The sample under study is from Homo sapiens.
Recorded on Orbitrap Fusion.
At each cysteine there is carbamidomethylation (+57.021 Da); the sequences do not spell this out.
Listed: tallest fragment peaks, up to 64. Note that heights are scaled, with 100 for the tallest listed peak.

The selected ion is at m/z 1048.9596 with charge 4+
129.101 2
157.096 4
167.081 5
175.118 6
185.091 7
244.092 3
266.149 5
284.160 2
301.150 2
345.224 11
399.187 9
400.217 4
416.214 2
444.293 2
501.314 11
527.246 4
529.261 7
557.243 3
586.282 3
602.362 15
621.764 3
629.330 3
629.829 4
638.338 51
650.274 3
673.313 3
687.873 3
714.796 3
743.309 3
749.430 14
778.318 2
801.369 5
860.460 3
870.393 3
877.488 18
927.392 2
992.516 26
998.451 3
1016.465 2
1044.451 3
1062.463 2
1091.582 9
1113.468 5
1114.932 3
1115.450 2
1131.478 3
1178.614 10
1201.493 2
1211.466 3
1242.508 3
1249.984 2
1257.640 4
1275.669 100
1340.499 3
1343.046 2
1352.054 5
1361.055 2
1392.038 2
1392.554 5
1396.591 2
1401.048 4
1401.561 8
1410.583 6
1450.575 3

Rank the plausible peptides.
KGDVEGSQS[Phospho]QDEGEGSGESERGSGSQSSVPSVDQFTGVGIR
Probability correct: 95%
Also possible: none close

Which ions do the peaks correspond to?
175.118: y1+
345.224: y3+
444.293: y4+
501.314: y5+
602.362: y6+
749.430: y7+
877.488: y8+
992.516: y9+
1091.582: y10+
1178.614: y11+
1275.669: y12+
638.338: y12++
687.873: y13++
1131.478: y33+++
301.150: b3+
400.217: b4+
529.261: b5+
586.282: b6+
673.313: b7+
801.369: b8+
1211.466: b11+
1340.499: b12+
1114.932: b21++
860.460: y8-NH3+
629.330: y12-H2O++
629.829: y12-NH3++
870.393: b9-H3PO4+
998.451: b10-H3PO4+
557.243: b11-H3PO4++
621.764: b12-H3PO4++
650.274: b13-H3PO4++
714.796: b14-H3PO4++
743.309: b15-H3PO4++
1249.984: b25-H2O++
1361.055: b28-H3PO4++
1401.048: b28-H2O++
1410.583: b29-H3PO4++
1450.575: b29-H2O++
1044.451: prec-H2O++++
129.101: internal-GV-CO
157.096: internal-GV
167.081: internal-PS-H2O
185.091: internal-PS
244.092: internal-QD
266.149: internal-SVP-H2O
284.160: internal-SVP
399.187: internal-PSVD
527.246: internal-PSVDQ
1115.450: b21++ isotope
1401.561: b28-H2O++ isotope

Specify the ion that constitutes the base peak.
m/z 1275.669 represents y12+, namely the last 12 residues (PSVDQFTGVGIR), charge 1+.

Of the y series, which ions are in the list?
y1, y3, y4, y5, y6, y7, y8, y9, y10, y11, y12, y13 and y33.